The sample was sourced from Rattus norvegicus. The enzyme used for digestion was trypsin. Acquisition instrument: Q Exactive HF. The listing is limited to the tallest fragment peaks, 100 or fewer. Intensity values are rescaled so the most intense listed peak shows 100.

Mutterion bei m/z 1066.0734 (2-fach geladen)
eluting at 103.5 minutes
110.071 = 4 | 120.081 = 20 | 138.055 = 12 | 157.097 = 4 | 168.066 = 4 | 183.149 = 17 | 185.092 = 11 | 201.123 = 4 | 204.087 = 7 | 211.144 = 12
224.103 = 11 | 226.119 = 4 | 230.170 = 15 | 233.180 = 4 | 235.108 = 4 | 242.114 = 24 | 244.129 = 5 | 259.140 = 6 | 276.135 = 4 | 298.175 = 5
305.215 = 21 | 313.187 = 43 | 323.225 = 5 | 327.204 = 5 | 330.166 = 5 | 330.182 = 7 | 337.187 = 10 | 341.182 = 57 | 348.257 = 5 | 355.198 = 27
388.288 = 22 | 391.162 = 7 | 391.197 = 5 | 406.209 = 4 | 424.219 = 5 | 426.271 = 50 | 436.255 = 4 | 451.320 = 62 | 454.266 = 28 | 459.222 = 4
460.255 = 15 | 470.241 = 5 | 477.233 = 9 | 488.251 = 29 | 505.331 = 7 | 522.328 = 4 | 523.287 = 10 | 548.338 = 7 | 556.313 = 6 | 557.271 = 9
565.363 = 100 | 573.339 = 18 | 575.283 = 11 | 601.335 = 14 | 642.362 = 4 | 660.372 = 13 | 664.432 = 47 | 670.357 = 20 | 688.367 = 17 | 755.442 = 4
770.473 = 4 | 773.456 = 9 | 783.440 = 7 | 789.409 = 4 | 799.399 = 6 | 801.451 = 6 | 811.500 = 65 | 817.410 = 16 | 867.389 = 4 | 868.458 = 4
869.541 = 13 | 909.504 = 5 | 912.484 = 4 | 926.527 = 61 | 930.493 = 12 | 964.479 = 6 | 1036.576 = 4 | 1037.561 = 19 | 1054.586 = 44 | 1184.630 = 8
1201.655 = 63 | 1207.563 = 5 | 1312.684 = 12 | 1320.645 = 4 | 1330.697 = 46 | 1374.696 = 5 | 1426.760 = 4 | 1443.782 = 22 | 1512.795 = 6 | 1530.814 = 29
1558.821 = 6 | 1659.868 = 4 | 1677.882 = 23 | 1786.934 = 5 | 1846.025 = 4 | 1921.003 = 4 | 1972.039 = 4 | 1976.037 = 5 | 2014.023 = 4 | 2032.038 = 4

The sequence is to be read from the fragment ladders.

Precursor (2+) at m/z 1066.0734: neutral mass 2130.132 Da.

Reading the y ions from the C-terminus, with water plus a proton (19.018) as the start:
y1 451.320: +432.302 = K(+304.21)
y2 565.363: +114.043 = N
y3 664.432: +99.069 = V
y4 811.500: +147.068 = F
y5 926.527: +115.027 = D
y6 1054.586: +128.059 = Q
y7 1201.655: +147.069 = F
y8 1330.697: +129.042 = E
y9 1443.782: +113.085 = L/I
y10 1530.814: +87.032 = S
y11 1677.882: +147.068 = F
y? 1921.003: +243.121 = perhaps R + S (order unknown)
The last y ion falls 210.14 short of MH+, which corresponds to perhaps L/I + P (order unknown)

Reading from the N-terminal end, the b series starts at a proton (1.007):
b2 211.144: +210.137 = perhaps L/I + P (order unknown)
b3 298.175: +87.031 = S
b4 355.198: +57.023 = G
b5 454.266: +99.068 = V
b6 601.335: +147.069 = F
b7 688.367: +87.032 = S
b8 801.451: +113.084 = L/I
b9 930.493: +129.042 = E
b? 1320.645: +390.152 = a stretch that the mass alone does not identify

What the steps support is <210.137>SGVFSLEFQDFVNK[TMTpro]; they leave the rest open. L = Leu or Ile.

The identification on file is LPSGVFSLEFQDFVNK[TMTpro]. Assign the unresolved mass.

210.137 Da is LP, whose residues add up to 210.137.
Peptide mass: 2130.132 Da (calculated).

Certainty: very strong
Fragment annotation: immonium F = 120.081 | int(GV) = 157.097 | a2 = 183.149 | int(PS) = 185.092 | int(SL) = 201.123 | b2 = 211.144 | int(PSG-H2O) = 224.103 | int(SGV-H2O) = 226.119 | int(FS) = 235.108 | int(PSG) = 242.114 | int(SGV) = 244.129 | int(FQ) = 276.135 | b3 = 298.175 | tag ion = 305.215 | a4 = 327.204 | int(SLE) = 330.166 | b4-H2O = 337.187 | int(PSGV) = 341.182 | b4 = 355.198 | int(FQD) = 391.162 | int(SGVF) = 391.197 | a5 = 426.271 | b5-H2O = 436.255 | y1 = 451.320 | b5 = 454.266 | int(FSLE) = 477.233 | int(PSGVF) = 488.251 | y2-NH3 = 548.338 | y2 = 565.363 | a6 = 573.339 | int(PSGVFS) = 575.283 | b6 = 601.335 | a7 = 660.372 | y3 = 664.432 | b7-H2O = 670.357 | b7 = 688.367 | a8 = 773.456 | b8-H2O = 783.440 | b8 = 801.451 | y4 = 811.500 | y5-NH3 = 909.504 | b9-H2O = 912.484 | y5 = 926.527 | b9 = 930.493 | y6-H2O = 1036.576 | y6-NH3 = 1037.561 | y6 = 1054.586 | y7-NH3 = 1184.630 | y7 = 1201.655 | y8-H2O = 1312.684 | b12 = 1320.645 | y8 = 1330.697 | y9-NH3 = 1426.760 | y9 = 1443.782 | y10-H2O = 1512.795 | y10 = 1530.814 | y11-H2O = 1659.868 | y11 = 1677.882 | y14 = 1921.003